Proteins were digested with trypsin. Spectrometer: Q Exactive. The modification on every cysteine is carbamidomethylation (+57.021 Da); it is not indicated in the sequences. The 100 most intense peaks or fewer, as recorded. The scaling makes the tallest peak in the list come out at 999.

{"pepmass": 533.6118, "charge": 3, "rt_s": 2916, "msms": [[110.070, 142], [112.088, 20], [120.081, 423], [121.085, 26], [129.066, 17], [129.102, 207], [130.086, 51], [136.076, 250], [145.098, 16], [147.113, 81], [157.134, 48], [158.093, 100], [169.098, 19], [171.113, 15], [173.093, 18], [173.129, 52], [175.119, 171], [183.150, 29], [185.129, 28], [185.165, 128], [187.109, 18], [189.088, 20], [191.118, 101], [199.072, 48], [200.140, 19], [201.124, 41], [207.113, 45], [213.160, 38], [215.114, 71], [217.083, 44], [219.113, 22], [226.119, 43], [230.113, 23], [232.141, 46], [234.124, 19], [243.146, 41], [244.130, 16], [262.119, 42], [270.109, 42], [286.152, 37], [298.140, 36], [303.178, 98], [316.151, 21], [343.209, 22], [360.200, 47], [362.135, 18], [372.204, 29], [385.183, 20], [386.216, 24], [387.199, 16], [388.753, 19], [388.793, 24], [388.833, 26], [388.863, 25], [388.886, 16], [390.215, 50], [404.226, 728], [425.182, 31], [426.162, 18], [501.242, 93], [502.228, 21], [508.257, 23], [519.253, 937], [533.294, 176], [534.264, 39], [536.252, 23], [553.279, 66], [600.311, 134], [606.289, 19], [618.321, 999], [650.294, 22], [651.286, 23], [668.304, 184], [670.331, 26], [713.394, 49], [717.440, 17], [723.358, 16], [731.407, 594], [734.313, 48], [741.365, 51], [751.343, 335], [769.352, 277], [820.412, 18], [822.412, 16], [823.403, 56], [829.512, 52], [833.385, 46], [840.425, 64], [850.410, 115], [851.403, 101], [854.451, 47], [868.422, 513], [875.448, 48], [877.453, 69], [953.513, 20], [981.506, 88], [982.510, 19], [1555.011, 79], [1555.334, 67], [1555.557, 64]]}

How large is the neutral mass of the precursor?
A neutral mass of 1597.814 Da follows from (m/z − 1.00728) × 3.

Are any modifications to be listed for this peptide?
No, none to report.

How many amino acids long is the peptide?
Residue count: 14.

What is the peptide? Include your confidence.
  KNFYDTVIVDTAGR [almost certain, 99%]

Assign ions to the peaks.
y1 at 175.119; y2 at 232.141; y3 at 303.178; y4 at 404.226; y5 at 519.253; y6 at 618.321; y7 at 731.407; b2 at 243.146; b3 at 390.215; b4 at 553.279; b5 at 668.304; b6 at 769.352; b6++ at 385.183; b7 at 868.422; b8 at 981.506; y1-NH3 at 158.093; y2-NH3 at 215.114; y3-NH3 at 286.152; y4-H2O at 386.216; y4-NH3 at 387.199; y5-H2O at 501.242; y5-NH3 at 502.228; y6-H2O at 600.311; y7-H2O at 713.394; y12-NH3++ at 670.331; b2-NH3 at 226.119; b3-H2O at 372.204; b4-NH3 at 536.252; b5-H2O at 650.294; b6-H2O at 751.343; b7-H2O at 850.410; b7-NH3 at 851.403; a7 at 840.425; a8 at 953.513; internal AG at 129.066; internal TA-CO at 145.098; internal TA at 173.093; internal TV-CO at 173.129; internal VI-CO at 185.165; internal DT-CO at 189.088; internal DT-H2O at 199.072; internal TV at 201.124; internal VI at 213.160; internal DT at 217.083; internal TAG at 230.113; internal NF-CO at 234.124; internal NF at 262.119; internal DTV-H2O at 298.140; internal DTV at 316.151; internal NFY at 425.182; immonium R-NH3 at 112.088; immonium F at 120.081; immonium Y at 136.076; immonium F isotope at 121.085; b8 isotope at 982.510

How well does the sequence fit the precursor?
Calculated m/z: 533.6106; error: +2.2 ppm.

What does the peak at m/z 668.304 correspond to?
Peak m/z 668.304 -> b5: the first 5 residues (KNFYD), charge 1+.